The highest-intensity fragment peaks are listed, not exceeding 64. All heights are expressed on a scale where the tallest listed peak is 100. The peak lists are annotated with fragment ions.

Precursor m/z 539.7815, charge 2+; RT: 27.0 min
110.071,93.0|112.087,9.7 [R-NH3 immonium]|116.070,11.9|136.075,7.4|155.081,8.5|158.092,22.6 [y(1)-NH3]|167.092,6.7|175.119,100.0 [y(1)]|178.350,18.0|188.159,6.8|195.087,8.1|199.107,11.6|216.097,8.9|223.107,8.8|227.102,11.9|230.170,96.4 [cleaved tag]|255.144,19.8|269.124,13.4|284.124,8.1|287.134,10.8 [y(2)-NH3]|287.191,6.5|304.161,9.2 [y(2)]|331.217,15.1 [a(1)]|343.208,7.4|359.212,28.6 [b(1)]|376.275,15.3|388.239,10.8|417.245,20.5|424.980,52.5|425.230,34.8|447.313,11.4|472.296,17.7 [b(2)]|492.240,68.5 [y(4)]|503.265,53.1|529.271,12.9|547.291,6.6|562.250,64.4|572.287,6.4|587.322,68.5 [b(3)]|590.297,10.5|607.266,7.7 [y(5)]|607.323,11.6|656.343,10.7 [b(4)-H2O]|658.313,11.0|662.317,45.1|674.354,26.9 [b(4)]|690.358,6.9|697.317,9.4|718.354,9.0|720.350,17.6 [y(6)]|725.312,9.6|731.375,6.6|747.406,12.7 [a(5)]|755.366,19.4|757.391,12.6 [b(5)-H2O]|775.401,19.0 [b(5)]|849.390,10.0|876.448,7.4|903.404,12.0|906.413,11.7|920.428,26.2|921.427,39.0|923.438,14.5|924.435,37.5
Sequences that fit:
  [TMT6plex]-ELDSTER, high, 99%
PTMs: a TMT 6/10/11-plex tag on the N-terminus; Molecular formula: C41[13C]4H76N11[15N]O18; Monoisotopic mass: 1077.5505 Da; Mass error: -1.9 ppm; Share of listed intensity explained: 40%; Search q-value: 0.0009; Stretches of unproven order: none

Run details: The study covers Homo sapiens and Mus musculus. Sample details: material: patient-derived xenograft tumor; clinical group: ER-positive breast cancer; fraction: 04. Digestion of the proteins employed trypsin. Note that the data were acquired on LTQ Orbitrap with HCD fragmentation.